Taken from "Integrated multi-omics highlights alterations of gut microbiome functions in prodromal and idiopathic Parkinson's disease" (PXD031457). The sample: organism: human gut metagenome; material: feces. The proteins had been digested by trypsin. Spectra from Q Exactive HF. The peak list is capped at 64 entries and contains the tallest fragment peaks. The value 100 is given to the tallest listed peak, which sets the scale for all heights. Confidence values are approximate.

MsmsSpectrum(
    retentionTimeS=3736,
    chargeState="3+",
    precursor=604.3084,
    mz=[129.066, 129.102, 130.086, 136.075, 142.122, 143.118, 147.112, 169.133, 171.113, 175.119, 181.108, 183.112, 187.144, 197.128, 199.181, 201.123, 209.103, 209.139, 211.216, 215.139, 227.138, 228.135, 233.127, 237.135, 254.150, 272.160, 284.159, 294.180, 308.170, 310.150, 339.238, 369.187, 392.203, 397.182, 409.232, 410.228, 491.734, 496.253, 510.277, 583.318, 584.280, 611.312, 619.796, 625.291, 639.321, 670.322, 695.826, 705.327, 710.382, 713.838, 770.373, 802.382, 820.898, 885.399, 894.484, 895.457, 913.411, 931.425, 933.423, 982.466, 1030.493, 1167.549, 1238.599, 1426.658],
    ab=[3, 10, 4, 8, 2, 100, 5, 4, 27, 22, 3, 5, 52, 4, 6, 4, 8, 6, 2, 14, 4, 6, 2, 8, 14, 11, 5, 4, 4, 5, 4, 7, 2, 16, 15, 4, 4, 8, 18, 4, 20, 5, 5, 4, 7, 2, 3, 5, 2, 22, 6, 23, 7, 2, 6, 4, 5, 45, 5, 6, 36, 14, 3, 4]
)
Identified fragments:
175.119  y1 +R
409.232  y3 +PH
510.277  y4 +T
639.321  y5 +E
802.382  y6 +Y
931.425  y7 +E
1030.493  y8 +V
1167.549  y9 +H
584.280  y9++
1238.599  y10 +A
619.796  y10++
670.322  y11++ +T
1426.658  y12 +S
713.838  y12++
770.373  y13++ +I
820.898  y14++ +T
171.113  b2 +GI
272.160  b3 +T
392.203  y3-NH3
913.411  y7-H2O
705.327  y12-NH3++
254.150  b3-H2O
143.118  a2
181.108  int. AH-CO
183.112  int. IS-H2O
187.144  int. IT-CO
197.128  int. IT-H2O
201.123  int. IS
209.103  int. AH
209.139  int. HV-CO
215.139  int. IT
237.135  int. HV
308.170  int. AHV
310.150  int. TAH
397.182  int. STAH
136.075  immonium Y
First choice: GITISTAHVEYETPHR [confident, 99%]
Formula: C79H123N23O26; Calculated monoisotopic mass: 1809.9010 Da; Share of listed intensity explained: 81%; Cleavages seen: 13 of 15; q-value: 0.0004; Order taken from the database: G1-I2, P14-H15